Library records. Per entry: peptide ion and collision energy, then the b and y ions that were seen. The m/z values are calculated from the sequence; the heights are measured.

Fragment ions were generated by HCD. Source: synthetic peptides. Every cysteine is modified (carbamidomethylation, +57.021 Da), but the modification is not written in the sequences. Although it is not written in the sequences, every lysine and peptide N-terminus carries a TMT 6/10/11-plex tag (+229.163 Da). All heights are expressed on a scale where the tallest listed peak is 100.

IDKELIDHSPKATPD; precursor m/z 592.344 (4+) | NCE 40
231.098 : 23 y2
332.145 : 2 y3
343.254 : 3 b1
408.273 : 2 b3^2
458.281 : 7 b2
472.794 : 18 b4^2
474.950 : 12 b8^3
503.961 : 7 b9^3
529.337 : 22 b5^2
536.312 : 1 b10^3
585.879 : 13 b6^2
643.392 : 100 b7^2
655.398 : 3 b11^3
711.922 : 5 b8^2
755.438 : 3 b9^2
760.440 : 1 y5
803.964 : 1 b10^2
857.493 : 7 y6
944.525 : 2 y7
1057.666 : 1 b5

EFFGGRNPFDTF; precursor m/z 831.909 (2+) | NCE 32
166.086 : 1 y1
267.134 : 2 y2
359.213 : 14 b1
462.250 : 6 b6^2
506.281 : 8 b2
519.272 : 10 b7^2
567.798 : 1 b8^2
626.282 : 4 y5
641.333 : 4 b9^2
653.350 : 5 b3
698.846 : 100 b10^2
710.371 : 3 b4
749.370 : 8 b11^2
767.393 : 3 b5
923.494 : 3 b6
1010.469 : 4 y9
1037.537 : 2 b7
1157.537 : 4 y10
1304.606 : 7 y11

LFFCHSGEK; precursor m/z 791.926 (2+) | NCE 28
343.254 : 100 b1
376.276 : 83 y1
473.734 : 25 y6^2
490.323 : 94 b2
562.340 : 42 y3
620.803 : 25 y8^2
637.391 : 67 b3
649.372 : 78 y4
797.422 : 48 b4
934.481 : 70 b5
946.461 : 75 y6
1021.513 : 32 b6
1093.530 : 54 y7
1207.577 : 42 b8
1240.598 : 71 y8

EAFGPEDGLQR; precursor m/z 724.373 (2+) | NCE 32
175.119 : 23 y1
303.178 : 2 y2
359.213 : 30 b1
416.262 : 1 y3
430.250 : 26 b2
473.283 : 100 y4
577.318 : 25 b3
588.310 : 13 y5
634.340 : 22 b4
731.393 : 1 b5
814.405 : 9 y7
860.435 : 11 b6
871.427 : 18 y8
975.462 : 49 b7
1018.495 : 14 y9
1032.484 : 17 b8
1089.532 : 22 y10
1145.568 : 9 b9
1273.626 : 8 b10

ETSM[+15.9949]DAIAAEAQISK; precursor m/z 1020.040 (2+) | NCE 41
359.213 : 81 b1
376.276 : 70 y1
460.260 : 36 b2
463.308 : 100 y2
547.292 : 34 b3
576.392 : 42 y3
694.328 : 1 b4
704.450 : 21 y4
775.488 : 31 y5
809.355 : 17 b5
880.392 : 14 b6
904.530 : 12 y6
975.567 : 14 y7
993.476 : 6 b7
1046.604 : 17 y8
1064.513 : 3 b8
1135.550 : 1 b9
1159.688 : 5 y9
1230.725 : 6 y10
1264.593 : 1 b10
1335.630 : 1 b11
1345.752 : 2 y11

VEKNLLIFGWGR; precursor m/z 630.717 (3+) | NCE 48
175.119 : 63 y1
232.140 : 16 y2
329.239 : 37 b1
408.273 : 19 b3^2
418.220 : 10 y3
458.281 : 36 b2
465.295 : 100 b4^2
475.241 : 29 y4
521.837 : 72 b5^2
578.379 : 35 b6^2
622.310 : 34 y5
634.921 : 7 b7^2
735.394 : 19 y6
781.456 : 3 y11^2
815.539 : 4 b3
848.478 : 19 y7
929.582 : 11 b4
961.562 : 9 y8
1042.666 : 4 b5
1075.605 : 5 y9
1155.750 : 3 b6

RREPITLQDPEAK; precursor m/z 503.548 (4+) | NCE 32
224.160 : 2 y2^2
271.690 : 2 b2^2
328.205 : 11 b6^3
337.208 : 19 y4^2
365.899 : 2 b7^3
376.276 : 21 y1
408.586 : 7 b8^3
446.928 : 52 b9^3
447.313 : 44 y2
479.279 : 2 b10^3
491.803 : 3 b6^2
522.293 : 2 b11^3
542.372 : 1 b2
548.345 : 9 b7^2
576.355 : 15 y3
612.375 : 16 b8^2
669.888 : 100 b9^2
670.885 : 14 y10^2
673.408 : 12 y4
718.415 : 3 b10^2
782.936 : 6 b11^2
788.435 : 1 y5

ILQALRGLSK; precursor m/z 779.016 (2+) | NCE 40
343.254 : 100 b1
376.276 : 63 y1
456.338 : 57 b2
462.813 : 5 b6^2
463.308 : 22 y2
487.321 : 7 y7^2
576.392 : 8 y3
584.397 : 41 b3
591.382 : 7 b9^2
607.893 : 5 y9^2
633.413 : 48 y4
655.434 : 43 b4
768.518 : 25 b5
789.514 : 5 y5
902.598 : 6 y6
924.619 : 14 b6
973.636 : 24 y7
1101.694 : 15 y8
1181.757 : 11 b9
1214.778 : 39 y9

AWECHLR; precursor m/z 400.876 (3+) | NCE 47
175.119 : 67 y1
213.135 : 7 y3^2
288.203 : 37 y2
301.207 : 100 b1
425.262 : 12 y3
487.287 : 16 b2
585.293 : 3 y4
616.329 : 4 b3
714.335 : 1 y5